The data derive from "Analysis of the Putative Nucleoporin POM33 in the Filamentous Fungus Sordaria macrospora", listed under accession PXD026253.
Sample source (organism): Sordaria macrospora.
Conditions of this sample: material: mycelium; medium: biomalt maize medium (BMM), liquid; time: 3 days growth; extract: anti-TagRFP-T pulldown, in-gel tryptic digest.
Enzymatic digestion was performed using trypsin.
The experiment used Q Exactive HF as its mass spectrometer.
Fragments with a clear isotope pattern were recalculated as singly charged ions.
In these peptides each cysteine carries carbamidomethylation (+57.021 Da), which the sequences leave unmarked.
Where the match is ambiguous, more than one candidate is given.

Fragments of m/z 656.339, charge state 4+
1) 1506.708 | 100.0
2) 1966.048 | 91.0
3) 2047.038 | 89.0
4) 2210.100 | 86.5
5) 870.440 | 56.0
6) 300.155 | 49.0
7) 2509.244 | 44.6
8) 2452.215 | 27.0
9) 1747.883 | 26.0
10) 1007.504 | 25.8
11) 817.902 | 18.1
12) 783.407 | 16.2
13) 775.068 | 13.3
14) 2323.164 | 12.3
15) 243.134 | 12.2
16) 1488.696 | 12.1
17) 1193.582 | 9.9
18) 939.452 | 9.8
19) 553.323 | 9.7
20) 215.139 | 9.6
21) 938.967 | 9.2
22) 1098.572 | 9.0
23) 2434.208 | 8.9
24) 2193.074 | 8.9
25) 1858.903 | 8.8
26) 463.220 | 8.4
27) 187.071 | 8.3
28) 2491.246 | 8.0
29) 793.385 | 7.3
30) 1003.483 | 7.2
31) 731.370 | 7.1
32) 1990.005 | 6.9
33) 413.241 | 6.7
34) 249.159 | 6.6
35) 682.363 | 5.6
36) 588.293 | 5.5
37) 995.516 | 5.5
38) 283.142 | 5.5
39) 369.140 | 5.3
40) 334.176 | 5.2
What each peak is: 1506.708 y13, 2047.038 y18, 2210.100 y19, 870.440 y8, 300.155 b3, 2509.244 y22, 2452.215 y21, 1747.883 y15, 1007.504 y9, 817.902 y14^2+, 783.407 y7, 775.068 y20^3+, 2323.164 y20, 243.134 internal EL, 1488.696 y13-18, 1193.582 y10, 553.323 y5, 215.139 internal EL-28, 938.967 y16^2+, 2434.208 y21-18, 2193.074 y19-17, 1858.903 y16-18, 463.220 internal GELY, 187.071 internal GE, 2491.246 y22-18, 1990.005 y17, 413.241 b4, 682.363 y6, 588.293 y10-18^2+, 995.516 y17^2+, 334.176 internal LYG
Sequence: LGELYGLELKPSEWHSTEGHALR (near certain)
Mods: none
Calculated monoisotopic mass: 2621.3238 Da
Share of listed intensity explained: 83%
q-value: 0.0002
Taxon: Sordaria macrospora
Measured neutral mass: 2621.327 Da